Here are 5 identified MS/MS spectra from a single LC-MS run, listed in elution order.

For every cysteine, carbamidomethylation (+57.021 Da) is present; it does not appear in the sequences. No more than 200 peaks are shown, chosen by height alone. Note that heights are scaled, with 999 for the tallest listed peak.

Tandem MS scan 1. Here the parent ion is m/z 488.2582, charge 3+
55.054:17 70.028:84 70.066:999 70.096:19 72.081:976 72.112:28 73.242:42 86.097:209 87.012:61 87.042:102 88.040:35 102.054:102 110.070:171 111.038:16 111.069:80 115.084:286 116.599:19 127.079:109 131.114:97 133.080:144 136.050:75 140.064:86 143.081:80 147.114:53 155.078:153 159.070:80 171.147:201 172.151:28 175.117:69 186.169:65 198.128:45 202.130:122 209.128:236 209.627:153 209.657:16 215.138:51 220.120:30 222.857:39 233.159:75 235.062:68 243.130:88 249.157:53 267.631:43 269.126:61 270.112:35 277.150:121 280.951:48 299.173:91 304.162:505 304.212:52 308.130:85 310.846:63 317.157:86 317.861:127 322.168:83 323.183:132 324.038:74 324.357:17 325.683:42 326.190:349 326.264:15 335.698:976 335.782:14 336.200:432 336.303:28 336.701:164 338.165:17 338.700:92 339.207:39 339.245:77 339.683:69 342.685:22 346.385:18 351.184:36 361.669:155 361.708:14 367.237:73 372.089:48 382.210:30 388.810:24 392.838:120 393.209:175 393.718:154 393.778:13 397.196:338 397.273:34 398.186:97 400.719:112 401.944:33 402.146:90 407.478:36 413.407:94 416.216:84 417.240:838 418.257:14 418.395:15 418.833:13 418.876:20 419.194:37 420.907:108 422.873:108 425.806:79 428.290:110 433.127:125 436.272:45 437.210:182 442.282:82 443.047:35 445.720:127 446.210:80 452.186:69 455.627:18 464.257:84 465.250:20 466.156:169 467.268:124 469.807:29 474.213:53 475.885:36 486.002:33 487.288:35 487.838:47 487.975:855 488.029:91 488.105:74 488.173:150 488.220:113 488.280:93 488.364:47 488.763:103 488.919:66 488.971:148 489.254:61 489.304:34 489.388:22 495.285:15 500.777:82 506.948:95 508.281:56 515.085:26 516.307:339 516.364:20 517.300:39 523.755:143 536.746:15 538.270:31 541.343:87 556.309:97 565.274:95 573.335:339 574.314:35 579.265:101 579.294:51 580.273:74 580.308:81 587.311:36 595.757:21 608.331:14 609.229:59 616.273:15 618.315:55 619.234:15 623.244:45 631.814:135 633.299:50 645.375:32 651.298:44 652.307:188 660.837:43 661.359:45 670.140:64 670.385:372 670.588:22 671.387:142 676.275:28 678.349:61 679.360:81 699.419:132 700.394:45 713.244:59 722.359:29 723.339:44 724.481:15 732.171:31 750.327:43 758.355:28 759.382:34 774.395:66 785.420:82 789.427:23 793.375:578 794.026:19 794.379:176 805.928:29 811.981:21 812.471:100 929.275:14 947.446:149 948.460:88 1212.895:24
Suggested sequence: AAAHLDVDPGVIER, probability 0.99
Formula: C63H103N19O21
Theoretical neutral mass: 1461.7576 Da
Precursor error: -3.3 ppm
From protein: Glutamate dehydrogenase (gdhA1, I3R4R3)
Fragment annotation: 70.066 = P immonium, 72.081 = V immonium, 86.097 = L/I immonium, 88.040 = D immonium, 102.054 = E immonium, 110.070 = H immonium, 115.084 = a2, 143.081 = b2, 175.117 = y1, 209.128 = y3²⁺, 304.162 = y2, 335.698 = y6²⁺, 336.200 = y6²⁺ isotope, 336.701 = y6²⁺ 2nd isotope, 339.683 = b7²⁺, 393.209 = y7²⁺, 397.196 = b8²⁺, 417.240 = y3, 437.210 = AHLD internal, 445.720 = b9²⁺, 464.257 = b5, 516.307 = y4, 523.755 = b11²⁺, 556.309 = y5-NH3, 573.335 = y5, 579.294 = b6, 580.308 = b12²⁺, 660.837 = y12²⁺, 670.385 = y6, 671.387 = y6 isotope, 678.349 = b7, 785.420 = y7, 793.375 = b8, 794.379 = b8 isotope, 947.446 = b10

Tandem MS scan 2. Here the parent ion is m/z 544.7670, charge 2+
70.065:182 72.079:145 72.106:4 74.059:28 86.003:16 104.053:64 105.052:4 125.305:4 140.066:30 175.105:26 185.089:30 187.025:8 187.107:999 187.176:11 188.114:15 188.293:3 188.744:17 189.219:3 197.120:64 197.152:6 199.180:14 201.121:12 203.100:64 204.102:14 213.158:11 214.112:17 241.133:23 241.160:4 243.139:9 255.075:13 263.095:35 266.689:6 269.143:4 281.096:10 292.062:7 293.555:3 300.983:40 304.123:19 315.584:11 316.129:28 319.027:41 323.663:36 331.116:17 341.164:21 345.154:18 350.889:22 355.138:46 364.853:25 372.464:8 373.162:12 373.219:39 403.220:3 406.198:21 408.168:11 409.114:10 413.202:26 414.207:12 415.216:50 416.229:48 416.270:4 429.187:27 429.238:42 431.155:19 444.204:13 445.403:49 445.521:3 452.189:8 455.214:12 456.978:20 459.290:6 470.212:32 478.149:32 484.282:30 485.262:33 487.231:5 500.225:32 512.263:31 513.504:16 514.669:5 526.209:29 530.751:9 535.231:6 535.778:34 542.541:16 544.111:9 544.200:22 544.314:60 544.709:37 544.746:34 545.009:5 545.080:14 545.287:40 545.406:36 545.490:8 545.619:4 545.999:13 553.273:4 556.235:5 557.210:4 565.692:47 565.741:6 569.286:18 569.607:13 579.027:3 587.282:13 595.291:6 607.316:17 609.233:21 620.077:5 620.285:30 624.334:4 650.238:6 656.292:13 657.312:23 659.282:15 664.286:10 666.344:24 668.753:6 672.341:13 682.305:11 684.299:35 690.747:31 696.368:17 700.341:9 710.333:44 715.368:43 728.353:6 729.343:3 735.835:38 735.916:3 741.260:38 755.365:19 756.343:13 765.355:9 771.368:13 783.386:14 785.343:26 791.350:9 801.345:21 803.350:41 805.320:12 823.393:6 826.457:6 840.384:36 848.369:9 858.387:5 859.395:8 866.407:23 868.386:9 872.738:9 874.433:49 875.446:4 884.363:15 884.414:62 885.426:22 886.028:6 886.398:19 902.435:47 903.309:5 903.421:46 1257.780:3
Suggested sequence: TTMGPSVEVPA, probability 0.90
Formula: C46H77N11O17S
Theoretical neutral mass: 1087.5220 Da
Precursor error: -2.3 ppm
From protein: Large ribosomal subunit protein uL1 (rpl1P, I3R885)
Fragment annotation: 70.065 = P immonium, 72.079 = V immonium, 74.059 = a1, 104.053 = M immonium, 175.105 = a2, 185.089 = b2-H2O, 187.107 = y2, 203.100 = b2, 204.102 = b2 isotope, 316.129 = b3-H2O, 413.202 = PSVE internal, 414.207 = PSVE internal isotope, 415.216 = y4, 470.212 = b5-H2O, 656.292 = b7-H2O, 785.343 = b8-H2O, 803.350 = b8, 874.433 = a9, 884.414 = b9-H2O, 902.435 = b9

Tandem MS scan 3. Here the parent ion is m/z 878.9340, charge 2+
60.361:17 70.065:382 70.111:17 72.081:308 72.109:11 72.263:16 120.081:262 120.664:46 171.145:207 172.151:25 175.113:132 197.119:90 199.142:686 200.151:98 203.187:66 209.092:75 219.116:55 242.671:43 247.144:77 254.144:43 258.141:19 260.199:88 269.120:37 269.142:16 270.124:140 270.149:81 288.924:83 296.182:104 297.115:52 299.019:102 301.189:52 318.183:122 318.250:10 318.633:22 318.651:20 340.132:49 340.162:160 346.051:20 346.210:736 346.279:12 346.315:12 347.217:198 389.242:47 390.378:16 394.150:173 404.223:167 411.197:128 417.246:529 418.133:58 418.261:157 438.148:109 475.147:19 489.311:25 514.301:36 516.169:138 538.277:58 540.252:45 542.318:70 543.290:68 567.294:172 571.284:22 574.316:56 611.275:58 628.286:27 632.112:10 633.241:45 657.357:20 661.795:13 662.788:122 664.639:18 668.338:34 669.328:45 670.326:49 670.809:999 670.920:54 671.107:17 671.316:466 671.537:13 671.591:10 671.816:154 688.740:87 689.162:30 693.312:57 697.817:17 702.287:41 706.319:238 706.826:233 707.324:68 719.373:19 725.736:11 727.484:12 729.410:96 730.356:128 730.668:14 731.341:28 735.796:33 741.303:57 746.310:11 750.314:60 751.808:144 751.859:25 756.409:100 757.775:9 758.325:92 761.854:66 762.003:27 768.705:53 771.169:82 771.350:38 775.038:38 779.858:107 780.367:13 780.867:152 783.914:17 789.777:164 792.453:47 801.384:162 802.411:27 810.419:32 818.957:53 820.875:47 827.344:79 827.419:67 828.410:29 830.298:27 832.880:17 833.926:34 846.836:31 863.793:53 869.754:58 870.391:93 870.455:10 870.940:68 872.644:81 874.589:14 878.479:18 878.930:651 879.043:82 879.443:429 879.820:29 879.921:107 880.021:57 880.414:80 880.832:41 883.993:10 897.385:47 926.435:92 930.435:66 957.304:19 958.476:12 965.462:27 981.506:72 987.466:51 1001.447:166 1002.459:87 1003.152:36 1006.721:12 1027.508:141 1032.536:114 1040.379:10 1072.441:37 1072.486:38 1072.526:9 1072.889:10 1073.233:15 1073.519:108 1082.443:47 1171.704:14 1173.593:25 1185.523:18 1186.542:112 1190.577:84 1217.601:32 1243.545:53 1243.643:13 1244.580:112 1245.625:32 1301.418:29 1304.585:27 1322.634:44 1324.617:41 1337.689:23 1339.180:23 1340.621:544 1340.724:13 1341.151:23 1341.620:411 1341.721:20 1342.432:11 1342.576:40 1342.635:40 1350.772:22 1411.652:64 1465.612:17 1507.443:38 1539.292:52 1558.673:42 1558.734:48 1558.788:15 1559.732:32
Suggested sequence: VVFAPGNAAEAYYQTR, probability 0.99
Formula: C80H117N21O24
Theoretical neutral mass: 1755.8580 Da
Precursor error: -2.6 ppm
From protein: 2-oxoglutarate synthase subunit KorA (porA, I3R4C1)
Fragment annotation: 70.065 = P immonium, 72.081 = V immonium, 120.081 = F immonium, 171.145 = a2, 199.142 = b2, 247.144 = VF internal, 340.162 = APGN internal, 346.210 = b3, 347.217 = b3 isotope, 404.223 = y3, 411.197 = PGNAA internal, 417.246 = b4, 514.301 = b5, 567.294 = y4, 661.795 = y12-H2O²⁺, 668.338 = b7-NH3, 670.809 = y12²⁺, 671.316 = y12²⁺ isotope, 671.816 = y12²⁺ 2nd isotope, 697.817 = y13-NH3²⁺, 706.319 = y13²⁺, 706.826 = y13²⁺ isotope, 707.324 = y13²⁺ 2nd isotope, 730.356 = y5, 756.409 = b8, 771.350 = y14-NH3²⁺, 779.858 = y14²⁺, 801.384 = y6, 810.419 = b9-NH3, 820.875 = y15-NH3²⁺, 878.930 = precursor²⁺, 930.435 = y7, 1001.447 = y8, 1002.459 = y8 isotope, 1027.508 = b11, 1072.486 = y9, 1186.542 = y10, 1190.577 = b12, 1243.545 = y11, 1322.634 = y12-H2O, 1340.621 = y12, 1341.620 = y12 isotope, 1411.652 = y13, 1558.734 = y14, 1559.732 = y14 isotope

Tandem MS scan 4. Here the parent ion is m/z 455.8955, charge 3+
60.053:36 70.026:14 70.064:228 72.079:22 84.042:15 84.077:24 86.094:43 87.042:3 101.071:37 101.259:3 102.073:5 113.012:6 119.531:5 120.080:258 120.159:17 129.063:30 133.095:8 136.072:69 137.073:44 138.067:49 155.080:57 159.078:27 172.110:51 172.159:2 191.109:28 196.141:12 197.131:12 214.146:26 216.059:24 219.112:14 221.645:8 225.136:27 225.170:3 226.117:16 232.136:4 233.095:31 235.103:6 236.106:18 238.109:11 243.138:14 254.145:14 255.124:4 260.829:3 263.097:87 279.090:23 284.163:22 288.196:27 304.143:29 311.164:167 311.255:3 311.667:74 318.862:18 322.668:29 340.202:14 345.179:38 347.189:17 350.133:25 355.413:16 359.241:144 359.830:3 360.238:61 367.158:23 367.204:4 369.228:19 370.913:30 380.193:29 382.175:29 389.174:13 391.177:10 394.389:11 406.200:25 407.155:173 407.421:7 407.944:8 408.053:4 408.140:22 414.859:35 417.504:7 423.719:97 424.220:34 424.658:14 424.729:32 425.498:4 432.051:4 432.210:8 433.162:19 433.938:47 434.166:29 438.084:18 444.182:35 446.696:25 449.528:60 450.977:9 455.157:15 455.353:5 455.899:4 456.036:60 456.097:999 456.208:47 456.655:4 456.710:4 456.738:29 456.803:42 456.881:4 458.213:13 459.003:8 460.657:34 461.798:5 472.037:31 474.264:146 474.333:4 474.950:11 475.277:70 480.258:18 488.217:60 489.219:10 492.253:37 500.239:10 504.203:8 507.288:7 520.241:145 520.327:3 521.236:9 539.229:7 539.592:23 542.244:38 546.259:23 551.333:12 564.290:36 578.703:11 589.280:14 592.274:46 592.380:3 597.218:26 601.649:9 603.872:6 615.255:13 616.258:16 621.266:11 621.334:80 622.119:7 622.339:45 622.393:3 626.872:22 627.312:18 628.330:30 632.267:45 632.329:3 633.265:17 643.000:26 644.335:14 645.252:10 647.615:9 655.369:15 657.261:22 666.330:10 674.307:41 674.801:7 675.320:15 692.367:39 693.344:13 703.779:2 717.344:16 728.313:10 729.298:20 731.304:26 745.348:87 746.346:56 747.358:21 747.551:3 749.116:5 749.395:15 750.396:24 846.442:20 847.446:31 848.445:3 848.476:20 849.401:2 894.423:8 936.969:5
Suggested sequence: YDQIPGAFDALR, probability 0.99
Formula: C62H92N16O19
Theoretical neutral mass: 1364.6725 Da
Precursor error: -5.7 ppm
Fragment annotation: 70.064 = P immonium, 86.094 = L/I immonium, 101.071 = Q immonium, 102.073 = Q immonium isotope, 120.080 = F immonium, 226.117 = PGA internal, 288.196 = y2, 359.241 = y3, 407.155 = b3, 423.719 = y8²⁺, 424.220 = y8²⁺ isotope, 455.899 = precursor³⁺, 474.264 = y4, 480.258 = y9²⁺, 520.241 = b4, 621.334 = y5, 622.339 = y5 isotope, 674.307 = b6, 692.367 = y6, 728.313 = b7-NH3, 745.348 = b7, 746.346 = b7 isotope, 749.395 = y7, 846.442 = y8

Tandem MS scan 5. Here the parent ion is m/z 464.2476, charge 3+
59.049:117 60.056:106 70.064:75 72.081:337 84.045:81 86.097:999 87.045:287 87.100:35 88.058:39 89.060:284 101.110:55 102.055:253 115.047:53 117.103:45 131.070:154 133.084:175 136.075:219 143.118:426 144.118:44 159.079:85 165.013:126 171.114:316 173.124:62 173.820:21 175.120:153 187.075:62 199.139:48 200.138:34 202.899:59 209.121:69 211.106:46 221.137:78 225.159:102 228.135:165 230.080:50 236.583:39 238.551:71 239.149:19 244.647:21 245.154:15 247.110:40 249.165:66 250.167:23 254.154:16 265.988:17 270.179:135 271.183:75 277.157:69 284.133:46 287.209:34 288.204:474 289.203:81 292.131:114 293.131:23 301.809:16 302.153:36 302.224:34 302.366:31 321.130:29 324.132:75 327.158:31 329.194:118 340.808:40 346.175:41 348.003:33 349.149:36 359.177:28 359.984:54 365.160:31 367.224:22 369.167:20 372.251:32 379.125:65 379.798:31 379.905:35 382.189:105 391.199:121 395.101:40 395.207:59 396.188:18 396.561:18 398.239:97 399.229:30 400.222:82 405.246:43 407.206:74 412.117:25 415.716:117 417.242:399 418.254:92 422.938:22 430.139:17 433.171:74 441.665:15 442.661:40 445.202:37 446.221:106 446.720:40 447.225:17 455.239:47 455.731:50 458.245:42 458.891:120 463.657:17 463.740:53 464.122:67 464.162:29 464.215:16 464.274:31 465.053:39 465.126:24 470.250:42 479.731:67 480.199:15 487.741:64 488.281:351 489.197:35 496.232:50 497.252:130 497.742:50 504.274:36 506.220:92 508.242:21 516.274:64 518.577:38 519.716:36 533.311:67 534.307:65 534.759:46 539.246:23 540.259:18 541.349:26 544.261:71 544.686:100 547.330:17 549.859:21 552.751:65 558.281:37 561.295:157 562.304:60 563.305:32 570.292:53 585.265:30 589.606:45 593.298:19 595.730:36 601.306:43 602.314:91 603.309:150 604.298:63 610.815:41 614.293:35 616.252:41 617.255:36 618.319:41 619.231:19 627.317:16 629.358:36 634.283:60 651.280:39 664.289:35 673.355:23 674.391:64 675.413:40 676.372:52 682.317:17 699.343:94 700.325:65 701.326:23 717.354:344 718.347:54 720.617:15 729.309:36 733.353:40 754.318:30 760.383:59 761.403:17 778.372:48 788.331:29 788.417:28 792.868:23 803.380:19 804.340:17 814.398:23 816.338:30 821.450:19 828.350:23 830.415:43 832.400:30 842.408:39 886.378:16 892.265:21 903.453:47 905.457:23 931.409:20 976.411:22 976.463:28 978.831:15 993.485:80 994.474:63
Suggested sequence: GLVQYLNDAELR, probability 0.99
Formula: C61H99N17O20
Theoretical neutral mass: 1389.7252 Da
Precursor error: -3.1 ppm
From protein: Small ribosomal subunit protein uS9 (rps9P, I3R8A3)
Fragment annotation: 72.081 = V immonium, 84.045 = E-H2O immonium, 86.097 = L/I immonium, 87.100 = L/I immonium isotope, 102.055 = E immonium, 136.075 = Y immonium, 143.118 = a2, 171.114 = b2, 175.120 = y1, 200.138 = VQ-CO internal, 228.135 = VQ internal, 244.647 = y4²⁺, 270.179 = b3, 288.204 = y2, 292.131 = QY internal, 302.153 = y5²⁺, 359.177 = y6²⁺, 391.199 = VQY internal, 398.239 = b4, 399.229 = y3-H2O, 400.222 = y3-NH3, 407.206 = y7-NH3²⁺, 415.716 = y7²⁺, 417.242 = y3, 458.245 = precursor-H2O³⁺, 488.281 = y4, 497.252 = y8²⁺, 506.220 = YLND internal, 561.295 = b5, 602.314 = y10-NH3²⁺, 603.309 = y5, 610.815 = y10²⁺, 674.391 = b6, 699.343 = y6-H2O, 700.325 = y6-NH3, 701.326 = y6-NH3 isotope, 717.354 = y6, 788.417 = b7, 903.453 = b8, 976.463 = y8-NH3, 993.485 = y8

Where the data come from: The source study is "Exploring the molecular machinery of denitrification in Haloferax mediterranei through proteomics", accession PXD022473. The material is from Haloferax mediterranei ATCC 33500. The study characterises the membrane proteome of the haloarchaeon Haloferax mediterranei grown anaerobically with nitrate (denitrifying conditions). Membranes were solubilised with Triton X-100 into micelles, which were enriched for denitrification enzymes by two anion-exchange chromatography steps, and the crude extract and eluates were analysed by LC-MS/MS. Conditions of this sample: strain: R-4 (ATCC 33500); material: membrane fraction (detergent micelles); genotype: wild type; treatment: anaerobic with 50 mM nitrate (denitrifying); time: 6 days anaerobic incubation; medium: 20% salt water with 0.5% yeast extract; extract: Triton X-100 solubilised membrane proteins; method: reversed-phase peptide LC, positive ESI QTOF, Auto MS/MS. Digestion was done with trypsin. The peptide ions were fragmented by CID.